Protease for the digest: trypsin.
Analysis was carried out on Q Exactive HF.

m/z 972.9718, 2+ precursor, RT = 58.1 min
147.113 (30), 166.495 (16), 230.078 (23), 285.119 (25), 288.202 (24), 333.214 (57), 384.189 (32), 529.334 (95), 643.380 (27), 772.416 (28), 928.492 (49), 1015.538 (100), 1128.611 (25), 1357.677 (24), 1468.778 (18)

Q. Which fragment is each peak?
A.
- y1 +K, 147.113
- y3 +SV, 333.214
- y5 +PV, 529.334
- y6 +N, 643.380
- y7 +E, 772.416
- y9 +GV, 928.492
- y10 +S, 1015.538
- y11 +L, 1128.611
- y13 +DN, 1357.677
- int. DN, 230.078

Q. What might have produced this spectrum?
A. {"VGDGMQDNLSGVENPVSVK": "almost certain"}